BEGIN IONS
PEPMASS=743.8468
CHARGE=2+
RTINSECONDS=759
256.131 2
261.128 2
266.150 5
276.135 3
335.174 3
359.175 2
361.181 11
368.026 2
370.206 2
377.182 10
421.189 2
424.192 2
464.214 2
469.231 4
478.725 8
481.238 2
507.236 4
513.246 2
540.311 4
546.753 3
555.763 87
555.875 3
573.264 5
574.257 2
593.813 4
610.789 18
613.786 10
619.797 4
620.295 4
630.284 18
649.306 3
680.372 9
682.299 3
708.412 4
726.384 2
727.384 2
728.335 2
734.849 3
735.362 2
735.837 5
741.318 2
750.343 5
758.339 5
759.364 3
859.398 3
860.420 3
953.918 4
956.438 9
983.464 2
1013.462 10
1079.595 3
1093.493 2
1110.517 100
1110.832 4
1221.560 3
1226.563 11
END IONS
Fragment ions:
361.181  y3
573.264  y5
630.284  y6
758.339  y7
859.398  y8
956.438  y9
478.725  y9++
1013.462  y10
507.236  y10++
1110.517  y11
555.763  y11++
619.797  y12++
377.182  b3
741.318  y7-NH3
421.189  y8-H2O++
1093.493  y11-NH3
546.753  y11-H2O++
1221.560  y12-NH3
610.789  y12-H2O++
359.175  b3-H2O
513.246  b5-H2O
734.849  prec-H2O++
256.131  int GPT
276.135  int FQ
481.238  int PGPTQ
620.295  y12++ M+1
Shortlist:
1) TFQPGPTQGPDGER [0.99]
Modified residues: none
Matched intensity: 75%
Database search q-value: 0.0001
Organism: Myxococcus xanthus
Residues whose order the peaks leave open: T1-F2, P10-D11, G12-R14

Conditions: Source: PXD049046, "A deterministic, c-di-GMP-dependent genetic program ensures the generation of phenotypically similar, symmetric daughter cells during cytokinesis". This one is from Myxococcus xanthus. Recorded for this sample: material: cells; treatment: biotin 100 µM and cephalexin 35 µg/ml; time: 4 h; medium: 1% CTT liquid medium; extract: streptavidin enrichment of biotinylated proteins, on-bead tryptic digest. The proteins had been digested by trypsin. Data were collected with HCD fragmentation on Orbitrap Exploris 480.